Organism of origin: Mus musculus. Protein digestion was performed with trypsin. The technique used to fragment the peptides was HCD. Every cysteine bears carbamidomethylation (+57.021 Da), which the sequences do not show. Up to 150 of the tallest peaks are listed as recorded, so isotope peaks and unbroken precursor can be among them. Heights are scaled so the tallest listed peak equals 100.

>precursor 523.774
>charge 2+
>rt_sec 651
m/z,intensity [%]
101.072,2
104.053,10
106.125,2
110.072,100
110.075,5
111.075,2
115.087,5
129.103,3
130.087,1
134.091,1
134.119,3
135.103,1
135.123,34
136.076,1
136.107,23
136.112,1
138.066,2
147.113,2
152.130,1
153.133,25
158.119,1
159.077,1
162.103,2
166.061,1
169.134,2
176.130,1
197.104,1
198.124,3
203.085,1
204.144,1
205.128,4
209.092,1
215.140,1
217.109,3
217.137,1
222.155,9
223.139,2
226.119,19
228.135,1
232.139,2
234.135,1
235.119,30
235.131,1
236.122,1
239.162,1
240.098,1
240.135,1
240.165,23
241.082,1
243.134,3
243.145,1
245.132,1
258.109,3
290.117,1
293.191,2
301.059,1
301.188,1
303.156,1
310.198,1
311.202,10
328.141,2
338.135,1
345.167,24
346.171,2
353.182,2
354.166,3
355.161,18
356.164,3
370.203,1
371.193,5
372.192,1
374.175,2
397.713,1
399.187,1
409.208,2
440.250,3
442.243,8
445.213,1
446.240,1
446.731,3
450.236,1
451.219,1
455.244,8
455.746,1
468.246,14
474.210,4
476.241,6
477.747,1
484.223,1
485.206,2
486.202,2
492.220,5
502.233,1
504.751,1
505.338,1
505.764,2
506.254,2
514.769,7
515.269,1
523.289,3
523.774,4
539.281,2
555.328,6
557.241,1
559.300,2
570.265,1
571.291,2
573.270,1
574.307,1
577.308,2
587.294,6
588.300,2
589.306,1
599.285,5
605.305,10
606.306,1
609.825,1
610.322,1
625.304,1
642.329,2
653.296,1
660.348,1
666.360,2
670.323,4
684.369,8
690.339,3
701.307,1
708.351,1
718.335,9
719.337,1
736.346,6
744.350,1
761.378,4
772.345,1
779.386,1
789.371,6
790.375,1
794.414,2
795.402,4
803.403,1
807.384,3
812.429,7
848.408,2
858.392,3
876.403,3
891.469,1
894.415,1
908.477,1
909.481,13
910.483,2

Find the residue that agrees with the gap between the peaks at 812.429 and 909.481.
Peak-to-peak difference 97.052; matches proline (P), residue mass 97.053.

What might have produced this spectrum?
* HPQELMASK[Label:13C(6)] (prob. 0.99)

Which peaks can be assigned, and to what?
immonium Q = 101.07 | immonium M = 104.05 | immonium H = 110.07 | immonium H 13C = 111.08 | y1-H2O = 135.12 | y1-NH3 = 136.11 | y1 = 153.13 | int(AS) = 159.08 | int(PQ-CO) = 198.12 | int(MA) = 203.09 | int(EL-CO) = 215.14 | b2-H2O = 217.11 | int(LM-CO) = 217.14 | y2-H2O = 222.16 | y2-NH3 = 223.14 | int(PQ) = 226.12 | b2 = 235.12 | b2 13C = 236.12 | int(QE-H2O) = 240.10 | y2 = 240.17 | int(EL) = 243.13 | int(LM) = 245.13 | int(QE) = 258.11 | int(MAS) = 290.12 | y3-H2O = 293.19 | b5^2 = 303.16 | y3 = 311.20 | b3-H2O = 345.17 | b3-H2O 13C = 346.17 | int(QEL-H2O) = 353.18 | int(PQE) = 355.16 | int(ELM-H2O) = 356.16 | int(QEL) = 371.19 | int(ELM) = 374.18 | y7-H2O^2 = 397.71 | y4 = 442.24 | int(ELMA) = 445.21 | y8-H2O^2 = 446.24 | y8-NH3^2 = 446.73 | y8^2 = 455.24 | y8^2 13C = 455.75 | int(PQEL) = 468.25 | b4-H2O = 474.21 | b4 = 492.22 | int(QELM) = 502.23 | prec-H2O^2 = 514.77 | prec-H2O^2 13C = 515.27 | prec^2 = 523.77 | y5 = 555.33 | a5 = 577.31 | b5-H2O = 587.29 | b5-H2O 13C = 588.30 | b5-H2O 13C2 = 589.31 | int(PQELM) = 599.29 | b5 = 605.31 | b5 13C = 606.31 | y6-H2O = 666.36 | int(PQELMA) = 670.32 | y6 = 684.37 | a6 = 708.35 | b6-H2O = 718.34 | b6-H2O 13C = 719.34 | b6 = 736.35 | a7 = 779.39 | b7-H2O = 789.37 | b7-H2O 13C = 790.38 | y7-H2O = 794.41 | y7-NH3 = 795.40 | b7 = 807.38 | y7 = 812.43 | b8-H2O = 876.40 | y8-H2O = 891.47 | b8 = 894.42 | y8 = 909.48 | y8 13C = 910.48

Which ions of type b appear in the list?
b2, b4, b5, b6, b7 and b8.

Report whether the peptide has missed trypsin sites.
The peptide contains none.